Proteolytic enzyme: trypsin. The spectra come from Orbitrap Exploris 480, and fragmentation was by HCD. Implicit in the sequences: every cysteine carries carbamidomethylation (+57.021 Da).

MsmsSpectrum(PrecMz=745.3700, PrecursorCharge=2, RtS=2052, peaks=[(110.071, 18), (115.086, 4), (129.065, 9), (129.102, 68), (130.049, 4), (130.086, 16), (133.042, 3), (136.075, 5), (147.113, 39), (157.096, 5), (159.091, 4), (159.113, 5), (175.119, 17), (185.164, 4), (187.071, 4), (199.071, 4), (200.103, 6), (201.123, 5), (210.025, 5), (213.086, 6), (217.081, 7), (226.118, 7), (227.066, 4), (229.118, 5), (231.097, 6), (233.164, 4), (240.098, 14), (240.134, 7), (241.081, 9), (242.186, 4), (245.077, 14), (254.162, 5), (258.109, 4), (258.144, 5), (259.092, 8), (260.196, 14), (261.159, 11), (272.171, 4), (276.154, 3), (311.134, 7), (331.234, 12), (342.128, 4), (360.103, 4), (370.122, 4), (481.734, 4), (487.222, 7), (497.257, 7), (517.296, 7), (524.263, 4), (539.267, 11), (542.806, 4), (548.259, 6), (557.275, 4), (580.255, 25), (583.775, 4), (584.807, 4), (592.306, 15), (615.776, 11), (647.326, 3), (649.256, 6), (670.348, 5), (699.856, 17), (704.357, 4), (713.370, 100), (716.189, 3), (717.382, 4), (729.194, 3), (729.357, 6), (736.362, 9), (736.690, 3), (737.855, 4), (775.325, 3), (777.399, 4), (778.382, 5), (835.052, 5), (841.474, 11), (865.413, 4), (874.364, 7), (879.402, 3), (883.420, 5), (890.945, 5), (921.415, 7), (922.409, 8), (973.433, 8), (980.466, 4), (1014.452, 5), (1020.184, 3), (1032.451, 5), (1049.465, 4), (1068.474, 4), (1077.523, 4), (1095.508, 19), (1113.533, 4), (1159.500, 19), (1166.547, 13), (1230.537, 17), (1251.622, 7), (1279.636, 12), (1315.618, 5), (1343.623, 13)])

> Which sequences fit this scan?
M[Oxidation]EESRPGAVADALK
Probability correct: 0.99
Not ruled out: nothing close

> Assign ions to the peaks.
- 713.370: precursor-CH4SO^2+
- 129.102: y1-H2O
- 147.113: y1
- 580.255: b11^2+
- 1159.500: b11
- 1095.508: b11-CH4SO
- 1230.537: b12
- 130.086: y1-NH3
- 260.196: y2
- 1343.623: b13
- 1166.547: b12-CH4SO
- 331.234: y3
- 615.776: b12^2+
- 841.474: y9
- 736.362: precursor-H2O^2+
- 973.433: b9
- 487.222: b9^2+
- 517.296: y5
- 226.118: internal PGA
- 874.364: b8
- 649.256: b5
- 213.086: b2-CH4SO
- 1315.618: a13
- 242.186: y2-H2O
- 258.109: internal ADA
- 342.128: b3-CH4SO
- 542.806: y11^2+

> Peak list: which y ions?
y1, y2, y3, y5, y9 and y11.

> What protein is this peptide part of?
35 kDa seed maturation protein (pGmPM18, Q9ZTY1, Glycine max), residues 278 to 291; number of other genes with the same peptide: 2.